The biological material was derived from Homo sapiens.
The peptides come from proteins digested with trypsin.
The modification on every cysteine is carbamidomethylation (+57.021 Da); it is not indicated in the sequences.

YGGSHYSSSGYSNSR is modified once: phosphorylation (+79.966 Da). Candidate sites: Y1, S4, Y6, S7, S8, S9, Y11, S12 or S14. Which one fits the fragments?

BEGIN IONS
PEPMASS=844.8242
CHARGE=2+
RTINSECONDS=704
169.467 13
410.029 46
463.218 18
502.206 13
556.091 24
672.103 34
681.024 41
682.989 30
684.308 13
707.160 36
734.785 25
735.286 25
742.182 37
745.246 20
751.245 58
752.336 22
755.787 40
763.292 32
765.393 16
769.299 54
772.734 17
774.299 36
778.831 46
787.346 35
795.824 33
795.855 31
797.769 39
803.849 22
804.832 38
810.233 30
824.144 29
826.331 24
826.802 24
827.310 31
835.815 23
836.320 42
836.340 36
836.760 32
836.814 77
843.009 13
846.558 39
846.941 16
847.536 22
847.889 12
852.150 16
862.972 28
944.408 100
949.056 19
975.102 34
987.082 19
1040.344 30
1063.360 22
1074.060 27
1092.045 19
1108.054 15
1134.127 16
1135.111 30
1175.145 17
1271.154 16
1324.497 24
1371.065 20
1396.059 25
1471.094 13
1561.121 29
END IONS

Ion(s) b6+ at 745.246 and y9+ at 944.408: match for Y6, no match for S7. Compatible with b5+ at 502.206 and y11+ at 1324.497: Y6. Not compatible: S4. b6+ at 745.246 and y9+ at 944.408 will fit Y6 but will not fit S8. The site is Y6: YGGSHY(+79.97)SSSGYSNSR.

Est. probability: 99%
Annotated peaks:
mz,ion
463.218,y4+
502.206,b5+
734.785,y13++
735.286,y13++ M+1
745.246,b6+
752.336,y7-H2O+
763.292,y14++
795.824,prec-H3PO4++
835.815,prec-H2O++
836.320,prec-NH3++
836.814,prec-NH3++ M+1
944.408,y9+
1063.360,b10+
1324.497,y11+